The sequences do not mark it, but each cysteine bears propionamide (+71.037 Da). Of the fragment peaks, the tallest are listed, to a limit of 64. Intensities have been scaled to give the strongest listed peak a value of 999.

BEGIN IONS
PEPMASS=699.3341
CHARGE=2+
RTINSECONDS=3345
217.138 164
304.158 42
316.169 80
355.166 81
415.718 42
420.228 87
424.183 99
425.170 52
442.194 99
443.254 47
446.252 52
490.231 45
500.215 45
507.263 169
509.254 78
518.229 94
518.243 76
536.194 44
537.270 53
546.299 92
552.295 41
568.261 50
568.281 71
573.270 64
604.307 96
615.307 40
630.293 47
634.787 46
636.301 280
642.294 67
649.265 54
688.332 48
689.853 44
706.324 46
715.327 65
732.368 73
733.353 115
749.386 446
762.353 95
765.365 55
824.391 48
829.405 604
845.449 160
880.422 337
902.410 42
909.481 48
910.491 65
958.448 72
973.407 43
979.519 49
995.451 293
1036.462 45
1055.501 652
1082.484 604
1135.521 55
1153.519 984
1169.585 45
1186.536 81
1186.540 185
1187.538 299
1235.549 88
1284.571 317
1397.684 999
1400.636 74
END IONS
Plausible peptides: {"LMASDMIESCVK": "almost certain"}
Formula: C57H100N14O20S3
Error: +9.7 ppm
Explained intensity: 45%
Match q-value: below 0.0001
From protein: Calcium-dependent secretion activator 1 (CADPS, Q9ULU8)
Observed mass: 1396.654 Da
Assigned peaks:
mz,ion
1153.519,y10
1082.484,y9
749.386,y6
880.422,y7
1284.571,y11
995.451,y8
636.301,y5
507.263,y4
217.138,a2
762.353,b7
518.229,b5
420.228,y3
316.169,b3
732.368,y6-NH3
1135.521,y10-H2O
649.265,b6
568.261,y10-H2O++
500.215,b5-H2O
490.231,y4-NH3
Apparently also in the isolation window: LPMPEPGELEER (2+, m/z 698.85): b5 568.281, y7 829.405, y8 958.448, y9 1055.501, y10 1186.540

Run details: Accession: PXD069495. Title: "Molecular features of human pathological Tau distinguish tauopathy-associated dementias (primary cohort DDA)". The material is from Homo sapiens. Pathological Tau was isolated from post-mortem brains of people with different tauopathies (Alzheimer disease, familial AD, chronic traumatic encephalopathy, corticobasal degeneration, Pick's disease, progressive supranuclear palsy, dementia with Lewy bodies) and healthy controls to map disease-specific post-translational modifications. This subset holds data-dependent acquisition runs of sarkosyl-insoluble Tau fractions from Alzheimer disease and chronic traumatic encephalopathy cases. Sample conditions: material: cerebral cortex; clinical group: chronic traumatic encephalopathy; extract: sarkosyl-insoluble fraction. Protein digestion was performed with trypsin. The mass spectrometer was timsTOF Pro.